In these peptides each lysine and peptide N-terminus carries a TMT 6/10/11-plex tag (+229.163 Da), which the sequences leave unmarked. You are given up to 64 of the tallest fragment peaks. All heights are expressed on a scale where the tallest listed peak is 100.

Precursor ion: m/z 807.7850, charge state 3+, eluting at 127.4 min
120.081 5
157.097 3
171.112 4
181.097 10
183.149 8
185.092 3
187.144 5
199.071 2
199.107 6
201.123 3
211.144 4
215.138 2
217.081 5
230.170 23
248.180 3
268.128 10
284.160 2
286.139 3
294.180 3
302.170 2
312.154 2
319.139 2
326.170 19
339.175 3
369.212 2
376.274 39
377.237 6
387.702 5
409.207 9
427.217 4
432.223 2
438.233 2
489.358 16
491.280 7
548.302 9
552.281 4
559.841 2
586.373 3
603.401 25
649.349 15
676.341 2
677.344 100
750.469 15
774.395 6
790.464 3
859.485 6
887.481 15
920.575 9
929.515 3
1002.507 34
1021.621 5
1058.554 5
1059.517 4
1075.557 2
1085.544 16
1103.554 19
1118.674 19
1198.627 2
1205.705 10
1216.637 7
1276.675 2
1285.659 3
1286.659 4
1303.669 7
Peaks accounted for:
  376.274 y(1) +K
  489.358 y(2) +I
  603.401 y(3) +N
  750.469 y(4) +F
  920.575 y(6) +LG
  1021.621 y(7) +T
  1118.674 y(8) +P
  559.841 y(8) 2+
  1205.705 y(9) +S
  377.237 b(1) +F
  491.280 b(2) +N
  548.302 b(3) +G
  677.344 b(4) +E
  774.395 b(5) +P
  887.481 b(6) +I
  1002.507 b(7) +D
  1103.554 b(8) +T
  1216.637 b(9) +I
  1303.669 b(10) +S
  586.373 y(3)-NH3
  790.464 y(5)-NH3
  1085.544 b(8)-H2O
  1198.627 b(9)-H2O
  1285.659 b(10)-H2O
  649.349 a(4)
  859.485 a(6)
  1075.557 a(8)
  157.097 SP-CO internal
  171.112 LG internal
  181.097 PT-H2O internal
  183.149 PI-CO internal
  185.092 SP internal
  187.144 TI-CO internal
  199.071 DT-H2O internal
  199.107 PT internal
  201.123 IS internal
  211.144 PI internal
  215.138 TI internal
  217.081 DT internal
  268.128 SPT-H2O internal
  284.160 TIS-H2O internal
  286.139 SPT internal
  302.170 TIS internal
  319.139 GFN internal
  326.170 PID internal
  369.212 PTLG internal
  427.217 PIDT internal
  432.223 LGFN internal
  120.081 imm. F
  230.170 intact tag
  1286.659 b(10)-H2O isotope
Proposed peptide: FNGEPIDTISPTLGFNIK - 99%
Calculated monoisotopic mass: 2420.3357 Da
Mass error: -1.0 ppm
Intensity explained: 92%
Taxon: Drosophila melanogaster
Precursor neutral mass: 2420.333 Da

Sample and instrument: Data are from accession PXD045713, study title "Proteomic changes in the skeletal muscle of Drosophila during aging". The sample material stems from Drosophila melanogaster. Digestion of the proteins employed trypsin. Acquired on Orbitrap Fusion with HCD.